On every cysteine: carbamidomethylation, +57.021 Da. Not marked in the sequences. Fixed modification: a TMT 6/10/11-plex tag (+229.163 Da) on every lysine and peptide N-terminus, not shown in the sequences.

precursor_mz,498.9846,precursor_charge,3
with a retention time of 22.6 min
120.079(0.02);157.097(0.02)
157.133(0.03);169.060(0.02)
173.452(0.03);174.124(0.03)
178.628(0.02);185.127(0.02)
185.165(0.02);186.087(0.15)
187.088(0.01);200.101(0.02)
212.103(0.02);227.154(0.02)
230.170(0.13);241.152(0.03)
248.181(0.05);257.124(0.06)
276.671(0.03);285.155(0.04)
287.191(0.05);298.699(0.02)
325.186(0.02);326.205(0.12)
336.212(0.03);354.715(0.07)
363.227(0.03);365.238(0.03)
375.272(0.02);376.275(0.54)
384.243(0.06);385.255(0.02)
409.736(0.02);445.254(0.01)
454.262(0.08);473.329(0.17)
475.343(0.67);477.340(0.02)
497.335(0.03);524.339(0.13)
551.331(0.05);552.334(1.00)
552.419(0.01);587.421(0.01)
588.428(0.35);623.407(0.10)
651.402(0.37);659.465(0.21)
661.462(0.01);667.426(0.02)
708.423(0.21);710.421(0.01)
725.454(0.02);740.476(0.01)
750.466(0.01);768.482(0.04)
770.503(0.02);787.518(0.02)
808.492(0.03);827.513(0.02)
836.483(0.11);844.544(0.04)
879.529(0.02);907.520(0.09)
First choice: GPPAVGQALVK (prob. 99%)
Modified residues: only the fixed ones
Monoisotopic mass: 1493.9335 Da
Intensity explained: 79%
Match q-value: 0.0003
Neutral mass: 1493.932 Da
What each peak is:
120.079(0.02) "none";157.097(0.02) "int(VG)"
157.133(0.03) "int(AL-28)";169.060(0.02) "none"
173.452(0.03) "none";174.124(0.03) "none"
178.628(0.02) "none";185.127(0.02) "int(AL)"
185.165(0.02) "none";186.087(0.15) "int(GQ)"
187.088(0.01) "none";200.101(0.02) "int(QA)"
212.103(0.02) "none";227.154(0.02) "none"
230.170(0.13) "tag ion";241.152(0.03) "none"
248.181(0.05) "none";257.124(0.06) "int(GQA)"
276.671(0.03) "none";285.155(0.04) "int(VGQ)"
287.191(0.05) "b1";298.699(0.02) "none"
325.186(0.02) "int(PAVG)";326.205(0.12) "none"
336.212(0.03) "none";354.715(0.07) "none"
363.227(0.03) "none";365.238(0.03) "none"
375.272(0.02) "none";376.275(0.54) "y1"
384.243(0.06) "b2";385.255(0.02) "none"
409.736(0.02) "none";445.254(0.01) "none"
454.262(0.08) "none";473.329(0.17) "none"
475.343(0.67) "y2";477.340(0.02) "none"
497.335(0.03) "none";524.339(0.13) "a4"
551.331(0.05) "none";552.334(1.00) "b4"
552.419(0.01) "none";587.421(0.01) "none"
588.428(0.35) "y3";623.407(0.10) "a5"
651.402(0.37) "b5";659.465(0.21) "y4"
661.462(0.01) "none";667.426(0.02) "none"
708.423(0.21) "b6";710.421(0.01) "none"
725.454(0.02) "none";740.476(0.01) "none"
750.466(0.01) "none";768.482(0.04) "none"
770.503(0.02) "y5-17";787.518(0.02) "y5"
808.492(0.03) "a7";827.513(0.02) "y6-17"
836.483(0.11) "b7";844.544(0.04) "y6"
879.529(0.02) "a8";907.520(0.09) "b8"

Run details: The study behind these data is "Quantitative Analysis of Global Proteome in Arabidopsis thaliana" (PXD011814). The sample was obtained from Arabidopsis thaliana. The sample: material: seedling. Enzymatic digestion was performed using trypsin. These are HCD spectra acquired on Q Exactive.